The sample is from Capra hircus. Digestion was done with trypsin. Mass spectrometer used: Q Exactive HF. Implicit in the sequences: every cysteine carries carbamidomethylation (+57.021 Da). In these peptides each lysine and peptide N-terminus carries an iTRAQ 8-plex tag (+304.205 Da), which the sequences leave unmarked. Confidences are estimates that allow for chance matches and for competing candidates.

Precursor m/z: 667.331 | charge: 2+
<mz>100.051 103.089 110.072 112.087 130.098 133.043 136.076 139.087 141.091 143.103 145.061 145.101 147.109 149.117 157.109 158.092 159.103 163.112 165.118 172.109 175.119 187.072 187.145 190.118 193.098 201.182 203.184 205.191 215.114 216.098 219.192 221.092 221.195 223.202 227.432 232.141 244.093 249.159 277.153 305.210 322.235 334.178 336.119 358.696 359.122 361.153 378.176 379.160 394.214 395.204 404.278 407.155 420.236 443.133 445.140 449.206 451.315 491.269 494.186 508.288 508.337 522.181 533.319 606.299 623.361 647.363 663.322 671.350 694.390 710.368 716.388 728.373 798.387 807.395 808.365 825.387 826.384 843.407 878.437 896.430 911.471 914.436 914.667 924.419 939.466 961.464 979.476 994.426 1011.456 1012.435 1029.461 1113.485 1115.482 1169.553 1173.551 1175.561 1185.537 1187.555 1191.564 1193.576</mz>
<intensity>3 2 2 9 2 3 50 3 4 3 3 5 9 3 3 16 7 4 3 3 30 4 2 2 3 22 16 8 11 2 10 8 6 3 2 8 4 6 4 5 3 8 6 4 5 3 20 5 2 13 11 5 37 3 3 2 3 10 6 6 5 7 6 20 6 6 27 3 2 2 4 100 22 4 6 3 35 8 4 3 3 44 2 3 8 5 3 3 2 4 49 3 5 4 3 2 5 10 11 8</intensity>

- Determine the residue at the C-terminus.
  Arginine (R)

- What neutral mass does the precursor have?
  1332.647 Da, calculated as (m/z − 1.00728) × 2.

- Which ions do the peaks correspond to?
  - y6+, 728.373
- Imm-Y, 136.076
- y8+, 914.436
- b1+, 420.236
- b5+, 826.384
- y1+, 175.119
- b4+, 663.322
- a5+, 798.387
- b3+, 606.299
- y3-NH3+, 378.176
- y1-NH3+, 158.092
- y3+, 395.204
- y2-NH3+, 215.114
- b2+, 491.269
- Imm-R-NH3, 112.087
- int GY, 221.092
- y2+, 232.141
- y7+, 843.407
- b6+, 939.466
- int GYI, 334.178
- y4+, 508.288
- int DGY, 336.119
- int YI-CO, 249.159
- b5-H2O+, 808.365
- int ADGY, 407.155
- tag ion, 305.210
- int YI, 277.153
- int AD, 187.072
- int ADG, 244.093
- int GY-CO, 193.098
- y5+, 671.350
- a6+, 911.471
- y1-H2O+, 157.109
- y7-H2O+, 825.387
- y8-H2O+, 896.430
- y8-NH3++, 449.206

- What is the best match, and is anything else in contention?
  DADGYIYGR, 99%

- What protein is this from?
  N-acyl-aliphatic-L-amino acid amidohydrolase (A0A8C2P5E9), residues 151 to 159 (other genes whose proteins hold it: 5).

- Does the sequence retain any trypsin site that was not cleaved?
  No missed cleavages.